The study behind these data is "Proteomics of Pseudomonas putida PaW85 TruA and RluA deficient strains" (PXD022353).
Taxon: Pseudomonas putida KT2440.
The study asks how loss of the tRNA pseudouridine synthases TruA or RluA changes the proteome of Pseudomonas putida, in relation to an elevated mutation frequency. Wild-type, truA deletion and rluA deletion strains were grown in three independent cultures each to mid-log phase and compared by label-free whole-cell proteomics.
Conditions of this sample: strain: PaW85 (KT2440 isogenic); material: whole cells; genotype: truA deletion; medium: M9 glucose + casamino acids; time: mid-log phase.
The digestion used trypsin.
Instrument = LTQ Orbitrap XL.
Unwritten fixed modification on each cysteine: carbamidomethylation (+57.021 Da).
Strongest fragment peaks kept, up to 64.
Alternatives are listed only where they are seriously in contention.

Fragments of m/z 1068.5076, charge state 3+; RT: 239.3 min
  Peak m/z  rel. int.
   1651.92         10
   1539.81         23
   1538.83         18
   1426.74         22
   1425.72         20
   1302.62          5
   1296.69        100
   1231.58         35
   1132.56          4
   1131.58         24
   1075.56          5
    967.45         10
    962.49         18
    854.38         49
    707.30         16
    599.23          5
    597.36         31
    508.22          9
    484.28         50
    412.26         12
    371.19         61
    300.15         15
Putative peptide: IAVAETYDVIVEPEDEQAYTIFAQSMDR
Assignment confidence: 0.80
Also possible: IAVAETYDVIVEPEDEQAYTLFAQSMDR, probability 0.10
Mass alone cannot separate the I and L versions.
Precursor neutral mass: 3202.501 Da
Fragment ions (top candidate):
int AVAE: 371.19
b5: 484.28
y7: 854.38
y10: 1231.58
b9: 962.49
y6: 707.30
int VAE: 300.15
y8: 967.45
y4: 508.22
b10: 1075.56
y11: 1302.62
int PEDEQ: 599.23